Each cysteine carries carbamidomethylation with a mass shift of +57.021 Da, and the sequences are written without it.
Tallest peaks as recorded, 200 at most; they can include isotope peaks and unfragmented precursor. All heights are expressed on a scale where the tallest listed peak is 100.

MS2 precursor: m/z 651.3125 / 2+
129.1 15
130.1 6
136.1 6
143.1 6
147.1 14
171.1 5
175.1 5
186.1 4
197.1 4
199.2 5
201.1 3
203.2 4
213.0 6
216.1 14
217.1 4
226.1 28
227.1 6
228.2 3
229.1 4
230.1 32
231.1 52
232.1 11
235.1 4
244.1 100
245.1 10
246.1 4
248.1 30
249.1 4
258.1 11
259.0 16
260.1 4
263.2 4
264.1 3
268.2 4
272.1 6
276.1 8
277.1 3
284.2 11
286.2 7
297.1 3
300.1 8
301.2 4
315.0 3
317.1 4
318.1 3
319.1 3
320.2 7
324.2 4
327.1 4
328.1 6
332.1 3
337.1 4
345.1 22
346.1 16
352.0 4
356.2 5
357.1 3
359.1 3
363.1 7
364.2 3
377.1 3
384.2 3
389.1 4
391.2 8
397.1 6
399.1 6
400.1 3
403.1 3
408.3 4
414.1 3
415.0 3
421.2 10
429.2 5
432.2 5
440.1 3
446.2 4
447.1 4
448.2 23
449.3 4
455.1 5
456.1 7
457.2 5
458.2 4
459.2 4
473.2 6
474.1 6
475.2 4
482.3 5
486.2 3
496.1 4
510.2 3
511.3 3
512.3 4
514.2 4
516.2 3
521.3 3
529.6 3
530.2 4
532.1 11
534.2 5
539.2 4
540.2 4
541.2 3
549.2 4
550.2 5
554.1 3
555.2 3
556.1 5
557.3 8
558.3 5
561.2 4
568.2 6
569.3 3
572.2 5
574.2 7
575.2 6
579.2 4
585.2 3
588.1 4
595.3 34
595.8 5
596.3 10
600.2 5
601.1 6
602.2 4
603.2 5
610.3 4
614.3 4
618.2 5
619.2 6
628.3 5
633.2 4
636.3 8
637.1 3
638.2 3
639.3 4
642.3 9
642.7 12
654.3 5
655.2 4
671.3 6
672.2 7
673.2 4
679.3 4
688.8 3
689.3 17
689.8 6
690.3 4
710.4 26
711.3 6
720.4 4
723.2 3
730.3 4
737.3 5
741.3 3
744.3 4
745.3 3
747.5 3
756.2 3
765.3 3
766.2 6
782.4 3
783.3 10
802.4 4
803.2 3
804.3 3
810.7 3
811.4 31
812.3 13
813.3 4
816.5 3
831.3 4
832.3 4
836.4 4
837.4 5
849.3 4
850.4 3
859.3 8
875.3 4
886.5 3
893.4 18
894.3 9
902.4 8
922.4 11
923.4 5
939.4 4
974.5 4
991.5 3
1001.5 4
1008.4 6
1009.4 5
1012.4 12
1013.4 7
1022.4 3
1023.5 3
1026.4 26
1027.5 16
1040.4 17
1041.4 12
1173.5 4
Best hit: QFSQTDFGFPK
Match confidence: 0.99
Not ruled out: none close
Monoisotopic mass: 1300.6088 Da; Precursor error: +1.3 ppm; Cleavages seen: 9 of 10; Source protein: Cryptochrome DASH (Tery_4538, Q10W56); Protein positions: 42-52; Order not shown by the fragments: Q1-F2
Explained peaks: 129.1 y1-H2O | 147.1 y1 | 226.1 y2-H2O | 244.1 y2 | 248.1 a2 | 258.1 b2-H2O | 259.0 b2-NH3 | 276.1 b2 | 345.1 b3-H2O | 363.1 b3 | 391.2 y3 | 448.2 y4 | 449.3 y4 M+1 | 473.2 b4-H2O | 595.3 y5 | 642.3 prec-H2O^2+ | 689.3 b6-H2O | 710.4 y6 | 711.3 y6 M+1 | 811.4 y7 | 812.3 y7 M+1 | 836.4 b7-H2O | 893.4 b8-H2O | 922.4 y8-NH3 | 923.4 y8-NH3 M+1 | 939.4 y8 | 1008.4 y9-H2O | 1026.4 y9 | 1027.5 y9 M+1 | 1040.4 b9-H2O

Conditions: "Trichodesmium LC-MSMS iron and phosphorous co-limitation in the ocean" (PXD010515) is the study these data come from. The sample was sourced from Trichodesmium erythraeum IMS101. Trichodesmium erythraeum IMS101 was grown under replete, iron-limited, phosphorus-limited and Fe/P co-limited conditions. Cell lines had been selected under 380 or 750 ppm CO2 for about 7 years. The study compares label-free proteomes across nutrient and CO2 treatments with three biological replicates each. Sample details: strain: IMS101. enzyme=trypsin. Source instrument: Orbitrap Fusion. Fragment m/z values are accurate only to about 0.5.